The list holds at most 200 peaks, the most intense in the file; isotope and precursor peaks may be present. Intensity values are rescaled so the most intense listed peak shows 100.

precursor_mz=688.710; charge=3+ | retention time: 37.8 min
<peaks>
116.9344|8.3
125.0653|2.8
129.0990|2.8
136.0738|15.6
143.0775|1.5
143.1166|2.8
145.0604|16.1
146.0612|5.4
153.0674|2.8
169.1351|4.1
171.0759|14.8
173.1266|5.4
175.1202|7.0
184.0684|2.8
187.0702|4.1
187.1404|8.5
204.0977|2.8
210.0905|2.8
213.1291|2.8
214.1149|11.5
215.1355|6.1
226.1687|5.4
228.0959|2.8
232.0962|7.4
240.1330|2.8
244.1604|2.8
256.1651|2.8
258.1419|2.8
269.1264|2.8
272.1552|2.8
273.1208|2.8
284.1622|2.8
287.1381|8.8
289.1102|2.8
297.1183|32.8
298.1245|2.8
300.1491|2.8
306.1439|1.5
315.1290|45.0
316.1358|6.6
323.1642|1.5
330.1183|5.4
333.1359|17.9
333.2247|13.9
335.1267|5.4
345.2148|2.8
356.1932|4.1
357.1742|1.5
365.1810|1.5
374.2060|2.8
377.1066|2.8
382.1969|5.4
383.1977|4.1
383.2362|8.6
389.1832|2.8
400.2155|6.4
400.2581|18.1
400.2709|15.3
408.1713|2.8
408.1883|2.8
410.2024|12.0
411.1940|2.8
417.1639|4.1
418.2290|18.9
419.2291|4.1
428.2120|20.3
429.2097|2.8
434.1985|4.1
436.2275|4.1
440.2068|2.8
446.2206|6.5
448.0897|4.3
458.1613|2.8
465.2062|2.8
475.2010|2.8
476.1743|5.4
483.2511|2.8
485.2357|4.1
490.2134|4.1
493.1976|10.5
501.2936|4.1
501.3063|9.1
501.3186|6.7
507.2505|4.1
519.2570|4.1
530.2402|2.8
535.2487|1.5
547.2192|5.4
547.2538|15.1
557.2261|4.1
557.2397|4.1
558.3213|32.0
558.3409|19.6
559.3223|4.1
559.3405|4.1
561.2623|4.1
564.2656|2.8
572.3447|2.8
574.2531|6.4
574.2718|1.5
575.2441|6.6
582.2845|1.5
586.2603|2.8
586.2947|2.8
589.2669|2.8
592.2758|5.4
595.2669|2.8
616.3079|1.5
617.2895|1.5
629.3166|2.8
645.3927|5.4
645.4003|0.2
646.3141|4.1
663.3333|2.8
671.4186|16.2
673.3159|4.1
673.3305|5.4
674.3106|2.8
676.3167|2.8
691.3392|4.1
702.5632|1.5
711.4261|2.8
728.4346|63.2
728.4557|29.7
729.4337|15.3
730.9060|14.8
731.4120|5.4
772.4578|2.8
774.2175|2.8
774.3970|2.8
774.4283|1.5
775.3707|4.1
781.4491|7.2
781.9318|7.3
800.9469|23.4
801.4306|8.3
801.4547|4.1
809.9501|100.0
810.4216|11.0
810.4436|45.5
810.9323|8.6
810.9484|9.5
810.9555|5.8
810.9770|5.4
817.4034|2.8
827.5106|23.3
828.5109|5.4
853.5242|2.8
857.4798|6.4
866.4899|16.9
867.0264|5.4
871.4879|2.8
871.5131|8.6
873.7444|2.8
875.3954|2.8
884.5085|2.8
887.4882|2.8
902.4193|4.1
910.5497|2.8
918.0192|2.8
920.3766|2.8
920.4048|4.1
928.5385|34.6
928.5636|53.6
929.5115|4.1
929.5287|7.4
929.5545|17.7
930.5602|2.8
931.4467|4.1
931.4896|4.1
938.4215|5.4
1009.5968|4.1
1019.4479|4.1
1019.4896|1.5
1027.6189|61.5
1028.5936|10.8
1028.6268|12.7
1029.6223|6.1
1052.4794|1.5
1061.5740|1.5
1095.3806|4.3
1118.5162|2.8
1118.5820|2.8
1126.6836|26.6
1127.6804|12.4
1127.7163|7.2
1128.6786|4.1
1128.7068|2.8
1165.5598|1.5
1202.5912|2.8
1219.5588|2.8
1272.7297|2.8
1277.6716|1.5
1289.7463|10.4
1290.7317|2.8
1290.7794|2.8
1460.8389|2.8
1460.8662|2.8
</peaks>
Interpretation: SGSTIGTGNYVVTVGLGTPKR
Certainty: 99%
Alternative assignments: none in contention
Formula: C89H150N26O30 | Explained intensity: 58% | Cleavages seen: 17 of 20 | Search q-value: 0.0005 | Order not fixed by the main ion series: S1-G2, G8-N9, P19-K20
Fragment matches: {"809.9501": "y16++", "728.4346": "y7", "1027.6189": "y10", "928.5636": "y9", "810.4436": "y16++ isotope", "315.1290": "b4-H2O", "1126.6836": "y11", "800.9469": "y16-H2O++", "827.5106": "y8", "428.2120": "b5-H2O", "558.3409": "y5", "418.2290": "a5", "333.1359": "b4", "929.5545": "y9 isotope", "866.4899": "y17++", "671.4186": "y6", "145.0604": "b2", "136.0738": "Y immonium", "400.2709": "y3", "729.4337": "y7 isotope", "730.9060": "y14++", "1028.6268": "y10 isotope", "1127.6804": "y11 isotope", "1289.7463": "y12", "810.9484": "y16++ 2nd isotope", "383.2362": "y3-NH3", "810.9323": "y16++ 2nd isotope", "187.1404": "internal TI-CO", "801.4306": "y16-NH3++", "232.0962": "b3", "781.4491": "y15++", "175.1202": "y1", "501.3186": "y4", "316.1358": "b4-H2O isotope", "446.2206": "b5", "857.4798": "y17-H2O++", "215.1355": "internal TI", "1029.6223": "y10 2nd isotope", "810.9555": "y16++ 2nd isotope", "645.3927": "y12++", "731.4120": "y14++ isotope", "828.5109": "y8 isotope", "938.4215": "b10", "419.2291": "a5 isotope", "434.1985": "internal GNYV", "485.2357": "b6-H2O", "559.3405": "y5 isotope", "775.3707": "b9", "801.4547": "y16-H2O++ isotope", "920.4048": "b10-H2O", "1009.5968": "y10-H2O", "1019.4479": "b11-H2O", "1128.6786": "y11 2nd isotope", "204.0977": "a3", "240.1330": "internal TVG-H2O", "258.1419": "internal TVG", "273.1208": "internal TGN", "429.2097": "b5-H2O isotope", "586.2947": "b7-H2O", "711.4261": "y7-NH3", "772.4578": "y15-H2O++", "910.5497": "y9-H2O", "930.5602": "y9 2nd isotope", "1118.5162": "b12-H2O", "1219.5588": "b13-H2O", "1272.7297": "y12-NH3", "1290.7317": "y12 isotope", "1460.8389": "y14"}

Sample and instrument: The biological source of the sample is Vitis vinifera. Sample details: material: leaf apoplastic fluid; extract: apoplastic proteins, methanol/ammonium acetate precipitated, in-gel trypsin digest. Digestion protease: trypsin. Run on TripleTOF 6600.